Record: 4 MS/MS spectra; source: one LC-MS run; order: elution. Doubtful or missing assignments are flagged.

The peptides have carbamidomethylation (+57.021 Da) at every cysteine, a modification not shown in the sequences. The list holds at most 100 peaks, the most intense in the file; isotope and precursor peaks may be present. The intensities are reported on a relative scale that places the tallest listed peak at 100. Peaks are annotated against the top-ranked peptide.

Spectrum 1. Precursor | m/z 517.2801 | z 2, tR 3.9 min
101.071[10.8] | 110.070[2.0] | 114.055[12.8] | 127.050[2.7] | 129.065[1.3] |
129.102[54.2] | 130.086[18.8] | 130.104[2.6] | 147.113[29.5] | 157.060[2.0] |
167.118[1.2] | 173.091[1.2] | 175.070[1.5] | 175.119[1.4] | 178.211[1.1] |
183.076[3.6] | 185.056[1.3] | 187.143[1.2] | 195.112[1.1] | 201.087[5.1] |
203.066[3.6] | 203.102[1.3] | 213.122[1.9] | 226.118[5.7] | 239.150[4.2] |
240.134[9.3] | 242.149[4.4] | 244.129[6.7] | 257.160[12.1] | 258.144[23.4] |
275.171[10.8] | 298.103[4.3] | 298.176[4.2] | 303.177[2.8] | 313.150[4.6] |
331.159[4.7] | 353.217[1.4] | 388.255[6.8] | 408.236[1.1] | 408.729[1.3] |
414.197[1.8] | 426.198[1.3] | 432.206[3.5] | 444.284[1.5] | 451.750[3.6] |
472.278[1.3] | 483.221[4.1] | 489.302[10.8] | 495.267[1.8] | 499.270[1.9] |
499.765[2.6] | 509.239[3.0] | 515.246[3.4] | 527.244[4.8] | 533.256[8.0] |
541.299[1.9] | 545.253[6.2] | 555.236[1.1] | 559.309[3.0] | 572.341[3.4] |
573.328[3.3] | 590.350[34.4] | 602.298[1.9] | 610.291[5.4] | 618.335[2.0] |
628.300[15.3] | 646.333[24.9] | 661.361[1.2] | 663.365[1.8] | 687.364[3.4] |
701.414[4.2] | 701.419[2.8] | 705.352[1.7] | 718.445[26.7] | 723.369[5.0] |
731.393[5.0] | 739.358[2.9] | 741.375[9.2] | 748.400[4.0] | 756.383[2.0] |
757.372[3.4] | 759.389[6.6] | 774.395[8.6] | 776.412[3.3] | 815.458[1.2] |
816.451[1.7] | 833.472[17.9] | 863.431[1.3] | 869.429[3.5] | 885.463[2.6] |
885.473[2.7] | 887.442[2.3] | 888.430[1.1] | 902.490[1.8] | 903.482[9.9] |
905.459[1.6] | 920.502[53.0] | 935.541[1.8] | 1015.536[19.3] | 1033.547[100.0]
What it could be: unassigned

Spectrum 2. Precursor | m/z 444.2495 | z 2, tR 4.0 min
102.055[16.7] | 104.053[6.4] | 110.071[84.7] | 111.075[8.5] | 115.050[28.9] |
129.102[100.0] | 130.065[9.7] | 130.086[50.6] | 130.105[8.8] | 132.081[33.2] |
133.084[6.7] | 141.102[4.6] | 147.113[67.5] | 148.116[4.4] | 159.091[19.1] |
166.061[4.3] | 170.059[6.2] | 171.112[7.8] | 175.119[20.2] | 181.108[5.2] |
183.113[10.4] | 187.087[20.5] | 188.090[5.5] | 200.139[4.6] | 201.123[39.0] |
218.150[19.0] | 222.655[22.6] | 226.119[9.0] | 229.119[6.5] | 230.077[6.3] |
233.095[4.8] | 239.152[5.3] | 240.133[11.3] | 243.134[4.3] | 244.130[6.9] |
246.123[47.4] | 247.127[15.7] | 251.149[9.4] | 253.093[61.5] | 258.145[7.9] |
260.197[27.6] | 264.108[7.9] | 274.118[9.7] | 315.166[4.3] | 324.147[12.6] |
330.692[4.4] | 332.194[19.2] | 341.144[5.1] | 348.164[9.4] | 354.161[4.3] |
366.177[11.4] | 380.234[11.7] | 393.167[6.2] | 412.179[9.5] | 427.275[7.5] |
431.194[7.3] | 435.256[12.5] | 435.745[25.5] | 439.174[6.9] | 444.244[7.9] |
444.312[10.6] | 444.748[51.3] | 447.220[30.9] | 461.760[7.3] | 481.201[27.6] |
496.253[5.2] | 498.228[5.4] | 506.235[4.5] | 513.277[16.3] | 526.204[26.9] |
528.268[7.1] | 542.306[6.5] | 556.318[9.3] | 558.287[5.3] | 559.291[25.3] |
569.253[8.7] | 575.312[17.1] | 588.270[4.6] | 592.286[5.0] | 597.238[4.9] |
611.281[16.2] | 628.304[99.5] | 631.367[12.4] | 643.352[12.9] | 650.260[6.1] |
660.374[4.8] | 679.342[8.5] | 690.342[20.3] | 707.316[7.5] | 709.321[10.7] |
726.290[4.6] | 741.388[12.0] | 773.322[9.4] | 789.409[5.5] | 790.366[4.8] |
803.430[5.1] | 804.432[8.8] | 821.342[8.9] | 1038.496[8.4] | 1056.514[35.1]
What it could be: not identified

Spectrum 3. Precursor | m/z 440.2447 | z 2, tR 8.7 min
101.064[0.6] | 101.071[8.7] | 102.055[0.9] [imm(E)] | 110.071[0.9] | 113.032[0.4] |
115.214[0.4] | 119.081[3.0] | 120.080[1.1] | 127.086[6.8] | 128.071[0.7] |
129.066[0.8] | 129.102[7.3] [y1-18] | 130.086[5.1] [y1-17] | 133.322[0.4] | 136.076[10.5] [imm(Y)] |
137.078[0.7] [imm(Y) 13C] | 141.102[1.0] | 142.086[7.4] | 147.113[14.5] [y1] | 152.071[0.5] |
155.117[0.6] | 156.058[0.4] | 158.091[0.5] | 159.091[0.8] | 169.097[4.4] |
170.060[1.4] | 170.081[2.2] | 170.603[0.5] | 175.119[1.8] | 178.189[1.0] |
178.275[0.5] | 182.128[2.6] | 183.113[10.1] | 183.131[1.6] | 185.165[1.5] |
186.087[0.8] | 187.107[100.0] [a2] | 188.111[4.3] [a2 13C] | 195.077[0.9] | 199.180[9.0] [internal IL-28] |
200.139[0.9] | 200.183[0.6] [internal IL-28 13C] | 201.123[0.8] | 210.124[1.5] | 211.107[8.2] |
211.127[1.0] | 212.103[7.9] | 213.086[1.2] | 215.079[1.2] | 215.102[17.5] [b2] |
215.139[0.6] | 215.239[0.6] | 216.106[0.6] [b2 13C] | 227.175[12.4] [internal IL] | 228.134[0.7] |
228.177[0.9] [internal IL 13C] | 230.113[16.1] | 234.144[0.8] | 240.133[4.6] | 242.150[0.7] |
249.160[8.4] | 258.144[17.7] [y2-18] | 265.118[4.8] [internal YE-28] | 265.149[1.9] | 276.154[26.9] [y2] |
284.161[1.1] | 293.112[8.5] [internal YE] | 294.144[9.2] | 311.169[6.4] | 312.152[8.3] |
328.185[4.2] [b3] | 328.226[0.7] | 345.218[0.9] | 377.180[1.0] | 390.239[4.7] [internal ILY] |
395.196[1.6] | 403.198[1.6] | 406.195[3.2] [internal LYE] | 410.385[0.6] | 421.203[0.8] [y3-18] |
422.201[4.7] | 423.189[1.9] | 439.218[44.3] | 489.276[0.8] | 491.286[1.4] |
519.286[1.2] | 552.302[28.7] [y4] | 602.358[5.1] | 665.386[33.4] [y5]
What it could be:
#1 DVILYEK (0.25)

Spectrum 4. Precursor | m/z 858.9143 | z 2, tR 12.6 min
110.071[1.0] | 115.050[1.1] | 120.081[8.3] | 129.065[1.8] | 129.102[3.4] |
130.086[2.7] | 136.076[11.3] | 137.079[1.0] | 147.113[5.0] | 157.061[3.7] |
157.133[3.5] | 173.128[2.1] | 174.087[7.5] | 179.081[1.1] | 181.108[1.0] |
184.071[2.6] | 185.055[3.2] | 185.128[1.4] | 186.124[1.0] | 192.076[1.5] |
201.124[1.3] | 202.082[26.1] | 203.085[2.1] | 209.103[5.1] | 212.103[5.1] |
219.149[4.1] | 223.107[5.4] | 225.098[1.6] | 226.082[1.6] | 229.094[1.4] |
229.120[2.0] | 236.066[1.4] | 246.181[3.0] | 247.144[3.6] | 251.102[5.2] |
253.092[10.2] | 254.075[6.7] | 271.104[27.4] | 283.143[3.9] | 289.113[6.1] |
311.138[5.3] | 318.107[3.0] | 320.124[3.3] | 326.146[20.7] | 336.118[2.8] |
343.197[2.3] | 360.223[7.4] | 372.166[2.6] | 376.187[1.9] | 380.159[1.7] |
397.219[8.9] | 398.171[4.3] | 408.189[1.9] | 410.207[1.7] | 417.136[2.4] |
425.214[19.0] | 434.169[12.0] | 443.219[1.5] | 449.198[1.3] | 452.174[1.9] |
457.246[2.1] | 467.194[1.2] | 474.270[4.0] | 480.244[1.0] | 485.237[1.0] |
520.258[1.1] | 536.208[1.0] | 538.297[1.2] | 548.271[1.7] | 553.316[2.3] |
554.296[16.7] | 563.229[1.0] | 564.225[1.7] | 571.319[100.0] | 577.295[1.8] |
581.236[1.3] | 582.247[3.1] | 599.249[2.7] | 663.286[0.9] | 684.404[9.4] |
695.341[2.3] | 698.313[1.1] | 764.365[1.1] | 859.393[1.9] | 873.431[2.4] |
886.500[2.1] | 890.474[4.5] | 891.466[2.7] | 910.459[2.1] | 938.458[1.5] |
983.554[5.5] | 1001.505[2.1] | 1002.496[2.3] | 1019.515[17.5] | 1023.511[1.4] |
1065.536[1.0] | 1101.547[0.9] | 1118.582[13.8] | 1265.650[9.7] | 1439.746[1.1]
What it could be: none found

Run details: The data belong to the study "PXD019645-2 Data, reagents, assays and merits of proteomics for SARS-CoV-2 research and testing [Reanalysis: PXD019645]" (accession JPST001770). Cell line proteomes, deep-scale with peptide fractionation; LC-MS/MS on an Orbitrap Fusion Lumos; reanalysed with MaxQuant. The digestion used trypsin. Source instrument: Orbitrap Fusion Lumos.